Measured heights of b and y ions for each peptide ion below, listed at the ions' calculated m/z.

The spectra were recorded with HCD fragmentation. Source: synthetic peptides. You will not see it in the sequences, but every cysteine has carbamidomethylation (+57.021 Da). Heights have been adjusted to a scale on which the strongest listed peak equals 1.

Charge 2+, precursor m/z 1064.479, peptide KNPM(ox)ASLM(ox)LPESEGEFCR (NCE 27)
mz[175.119] = 0.06 <y1>
mz[243.145] = 0.07 <b2>
mz[335.150] = 0.03 <y2>
mz[482.218] = 0.06 <y3>
mz[487.233] = 0.03 <b4>
mz[558.270] = 0.06 <b5>
mz[612.272] = 0.02 <y10 2+>
mz[645.302] = 0.03 <b6>
mz[668.282] = 0.10 <y5>
mz[758.387] = 0.07 <b7>
mz[884.357] = 0.09 <y7>
mz[905.422] = 0.05 <b8>
mz[943.410] = 1.00 <y16 2+>
mz[1018.506] = 0.09 <b9>
mz[1110.452] = 0.62 <y9>
mz[1223.536] = 0.11 <y10>
mz[1370.572] = 0.07 <y11>
mz[1570.688] = 0.03 <y13>

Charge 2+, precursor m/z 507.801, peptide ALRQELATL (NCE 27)
mz[132.102] = 0.21 <y1>
mz[185.128] = 0.03 <b2>
mz[233.150] = 0.55 <y2>
mz[299.669] = 0.03 <b5 2+>
mz[304.187] = 0.04 <y3>
mz[341.230] = 0.03 <b3>
mz[356.211] = 0.07 <b6 2+>
mz[391.730] = 0.05 <b7 2+>
mz[442.253] = 0.14 <b8 2+>
mz[469.288] = 0.03 <b4>
mz[598.331] = 0.22 <b5>
mz[711.415] = 0.43 <b6>
mz[782.452] = 1.00 <b7>
mz[830.473] = 0.03 <y7>
mz[883.500] = 0.31 <b8>

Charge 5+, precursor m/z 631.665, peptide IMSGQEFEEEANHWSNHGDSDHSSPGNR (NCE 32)
mz[175.119] = 0.19 <y1>
mz[222.122] = 0.14 <y4 2+>
mz[245.132] = 0.60 <b2>
mz[309.154] = 0.02 <y6 2+>
mz[332.164] = 0.07 <b3>
mz[346.183] = 0.07 <y3>
mz[377.683] = 0.33 <y7 2+>
mz[435.197] = 0.04 <y8 2+>
mz[443.236] = 1.00 <y4>
mz[478.713] = 0.25 <y9 2+>
mz[530.268] = 0.59 <y5>
mz[536.226] = 0.07 <y10 2+>
mz[551.565] = 0.04 <y15 3+>
mz[564.737] = 0.37 <y11 2+>
mz[597.251] = 0.27 <y16 3+>
mz[617.300] = 0.92 <y6>
mz[633.266] = 0.33 <y12 2+>
mz[635.265] = 0.14 <y17 3+>
mz[646.286] = 0.07 <b6>
mz[658.944] = 0.25 <y18 3+>
mz[690.288] = 0.28 <y13 2+>
mz[701.959] = 0.34 <y19 3+>
mz[733.633] = 0.14 <b19 3+>
mz[733.804] = 0.46 <y14 2+>
mz[744.973] = 0.59 <y20 3+>
mz[754.359] = 0.49 <y7>
mz[787.987] = 0.61 <y21 3+>
mz[826.843] = 0.57 <y15 2+>
mz[837.010] = 0.93 <y22 3+>
mz[880.024] = 0.45 <y23 3+>
mz[895.373] = 0.25 <y16 2+>
mz[937.044] = 0.04 <b25 3+>
mz[941.717] = 0.08 <y25 3+>
mz[945.392] = 0.04 <b16 2+>
mz[952.394] = 0.16 <y17 2+>
mz[956.418] = 0.20 <y9>
mz[970.728] = 0.05 <y26 3+>
mz[987.913] = 0.14 <y18 2+>
mz[1052.434] = 0.13 <y19 2+>
mz[1071.445] = 0.10 <y10>
mz[1099.945] = 0.02 <b19 2+>
mz[1116.956] = 0.18 <y20 2+>
mz[1128.466] = 0.18 <y11>
mz[1181.477] = 0.08 <y21 2+>
mz[1255.011] = 0.05 <y22 2+>

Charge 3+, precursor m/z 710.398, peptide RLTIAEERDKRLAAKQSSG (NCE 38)
mz[163.071] = 0.31 <y2>
mz[484.324] = 0.10 <b4>
mz[485.277] = 0.21 <b8 2+>
mz[523.309] = 0.17 <y10 2+>
mz[542.791] = 0.97 <b9 2+>
mz[555.361] = 0.14 <b5>
mz[606.838] = 0.10 <b10 2+>
mz[658.873] = 0.31 <y12 2+>
mz[684.404] = 1.00 <b6>
mz[723.395] = 0.97 <y13 2+>
mz[812.468] = 0.34 <b14 2+>
mz[813.446] = 0.41 <b7>
mz[876.516] = 0.14 <b15 2+>
mz[930.500] = 0.14 <y17 2+>
mz[987.042] = 0.17 <y18 2+>
mz[1045.611] = 0.69 <y10>

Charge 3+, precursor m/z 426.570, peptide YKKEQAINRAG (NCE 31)
mz[147.076] = 0.01 <y2>
mz[265.656] = 0.02 <y5 2+>
mz[292.166] = 0.07 <b2>
mz[303.178] = 0.04 <y3>
mz[339.184] = 0.02 <b5 2+>
mz[374.703] = 0.05 <b6 2+>
mz[417.220] = 1.00 <y4>
mz[431.245] = 0.03 <b7 2+>
mz[493.773] = 0.55 <y9 2+>
mz[530.305] = 0.66 <y5>
mz[549.303] = 0.22 <b4>
mz[557.820] = 0.88 <y10 2+>
mz[601.342] = 0.41 <y6>
mz[729.400] = 0.15 <y7>
mz[748.399] = 0.07 <b6>
mz[858.443] = 0.21 <y8>
mz[986.538] = 0.03 <y9>

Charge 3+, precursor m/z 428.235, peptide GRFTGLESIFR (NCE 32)
mz[175.119] = 0.31 <y1>
mz[214.130] = 0.06 <b2>
mz[218.139] = 0.03 <y3 2+>
mz[260.137] = 0.01 <b5 2+>
mz[316.679] = 0.01 <b6 2+>
mz[322.187] = 0.68 <y2>
mz[361.198] = 0.02 <b3>
mz[435.271] = 0.27 <y3>
mz[462.246] = 0.06 <b4>
mz[519.267] = 0.98 <b5>
mz[522.303] = 1.00 <y4>
mz[632.352] = 0.46 <b6>
mz[651.346] = 0.45 <y5>
mz[761.394] = 0.10 <b7>
mz[764.430] = 0.01 <y6>
mz[821.452] = 0.01 <y7>
mz[848.426] = 0.03 <b8>

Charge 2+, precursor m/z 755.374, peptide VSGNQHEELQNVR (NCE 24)
mz[175.119] = 0.25 <y1>
mz[358.172] = 0.11 <b4>
mz[388.230] = 0.23 <y3>
mz[486.231] = 0.22 <b5>
mz[512.762] = 0.11 <y8 2+>
mz[516.289] = 0.31 <y4>
mz[576.791] = 0.09 <y9 2+>
mz[623.290] = 0.30 <b6>
mz[629.373] = 0.24 <y5>
mz[633.813] = 0.17 <y10 2+>
mz[662.324] = 0.92 <y11 2+>
mz[705.840] = 1.00 <y12 2+>
mz[752.332] = 0.24 <b7>
mz[758.416] = 0.31 <y6>
mz[881.375] = 0.31 <b8>
mz[887.458] = 0.56 <y7>
mz[994.459] = 0.21 <b9>
mz[1024.517] = 0.70 <y8>
mz[1122.517] = 0.17 <b10>
mz[1152.576] = 0.09 <y9>
mz[1236.560] = 0.08 <b11>
mz[1266.619] = 0.07 <y10>
mz[1335.629] = 0.18 <b12>

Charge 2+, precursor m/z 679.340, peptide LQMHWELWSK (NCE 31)
mz[147.113] = 0.35 <y1>
mz[234.145] = 0.85 <y2>
mz[242.150] = 1.00 <b2>
mz[373.190] = 0.09 <b3>
mz[420.224] = 0.35 <y3>
mz[493.248] = 0.45 <y7 2+>
mz[510.249] = 0.24 <b4>
mz[533.308] = 0.30 <y4>
mz[558.768] = 0.45 <y8 2+>
mz[562.771] = 0.02 <b8 2+>
mz[622.798] = 0.13 <y9 2+>
mz[662.351] = 0.35 <y5>
mz[696.329] = 0.17 <b5>
mz[825.371] = 0.36 <b6>
mz[848.430] = 0.71 <y6>
mz[938.455] = 0.53 <b7>
mz[985.489] = 0.54 <y7>
mz[1116.530] = 0.71 <y8>
mz[1124.535] = 0.19 <b8>
mz[1211.567] = 0.07 <b9>
mz[1244.588] = 0.04 <y9>

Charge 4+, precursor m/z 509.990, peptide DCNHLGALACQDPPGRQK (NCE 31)
mz[276.065] = 0.04 <b2>
mz[293.177] = 0.11 <y5 2+>
mz[341.703] = 0.94 <y6 2+>
mz[349.140] = 0.03 <b6 2+>
mz[362.510] = 0.03 <y9 3+>
mz[384.658] = 0.05 <b7 2+>
mz[441.200] = 0.04 <b8 2+>
mz[463.246] = 0.04 <y8 2+>
mz[476.719] = 0.03 <b9 2+>
mz[488.294] = 0.04 <y4>
mz[527.167] = 0.12 <b4>
mz[543.261] = 0.17 <y9 2+>
mz[578.780] = 0.17 <y10 2+>
mz[585.347] = 0.38 <y5>
mz[587.965] = 0.01 <y16 3+>
mz[635.322] = 0.03 <y11 2+>
mz[640.251] = 0.08 <b5>
mz[682.399] = 1.00 <y6>
mz[697.272] = 0.13 <b6>
mz[699.351] = 0.05 <y13 2+>
mz[755.893] = 0.01 <y14 2+>
mz[768.309] = 0.38 <b7>
mz[797.426] = 0.06 <y7>
mz[881.393] = 0.16 <b8>
mz[925.485] = 0.02 <y8>
mz[952.431] = 0.09 <b9>
mz[1112.461] = 0.01 <b10>